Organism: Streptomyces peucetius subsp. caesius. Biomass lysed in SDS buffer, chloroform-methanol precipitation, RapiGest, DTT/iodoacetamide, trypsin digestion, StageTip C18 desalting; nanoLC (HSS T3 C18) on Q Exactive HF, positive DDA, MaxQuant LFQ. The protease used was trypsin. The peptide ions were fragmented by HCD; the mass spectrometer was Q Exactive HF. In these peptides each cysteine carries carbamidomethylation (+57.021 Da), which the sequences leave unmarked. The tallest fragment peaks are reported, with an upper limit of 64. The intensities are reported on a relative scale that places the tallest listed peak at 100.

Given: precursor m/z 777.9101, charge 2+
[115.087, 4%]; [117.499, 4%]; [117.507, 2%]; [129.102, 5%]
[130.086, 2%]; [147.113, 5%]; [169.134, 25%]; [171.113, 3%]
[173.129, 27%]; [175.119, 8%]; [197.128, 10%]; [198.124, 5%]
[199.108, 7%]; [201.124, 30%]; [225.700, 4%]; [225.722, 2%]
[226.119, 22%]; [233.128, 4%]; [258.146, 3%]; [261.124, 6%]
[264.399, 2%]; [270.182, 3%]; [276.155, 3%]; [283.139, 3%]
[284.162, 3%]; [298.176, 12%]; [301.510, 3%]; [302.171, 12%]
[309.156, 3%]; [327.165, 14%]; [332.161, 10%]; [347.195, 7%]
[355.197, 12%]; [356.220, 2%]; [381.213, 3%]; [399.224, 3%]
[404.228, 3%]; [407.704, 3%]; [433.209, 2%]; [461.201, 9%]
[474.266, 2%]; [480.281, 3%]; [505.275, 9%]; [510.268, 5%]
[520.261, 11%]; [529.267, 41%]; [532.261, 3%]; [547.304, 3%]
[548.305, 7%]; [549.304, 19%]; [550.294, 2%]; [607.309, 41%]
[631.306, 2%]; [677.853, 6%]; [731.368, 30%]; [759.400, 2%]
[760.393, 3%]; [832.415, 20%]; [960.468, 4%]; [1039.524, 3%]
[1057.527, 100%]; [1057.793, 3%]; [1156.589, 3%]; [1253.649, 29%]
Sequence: SITPVPQTPETGTAR (prob. 0.99)
Calculated mass: 1553.8049 Da; Precursor error: +0.5 ppm; Explained intensity: 70%; Cleavages seen: 10 of 14; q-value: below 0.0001; Precursor neutral mass: 1553.806 Da; Order not shown by the fragments: S1-I2, P9-E10, G12-A14
Assigned peaks: 169.134 int(PV-CO), 171.113 int(TP-CO), 173.129 a2+, 175.119 y1+, 197.128 int(PV), 198.124 int(PQ-CO), 199.108 int(TP), 201.124 b2+, 226.119 int(PQ), 284.162 b3-H2O+, 298.176 int(TPV), 302.171 b3+, 309.156 int(PQT-H2O), 327.165 int(PQT), 381.213 b4-H2O+, 399.224 b4+, 404.228 y4+, 407.704 y8-H2O++, 480.281 b5-H2O+, 505.275 y5+, 520.261 y10-H2O++, 529.267 y10++, 677.853 y13++, 731.368 y7+, 832.415 y8+, 960.468 y9+, 1039.524 y10-H2O+, 1057.527 y10+, 1156.589 y11+, 1253.649 y12+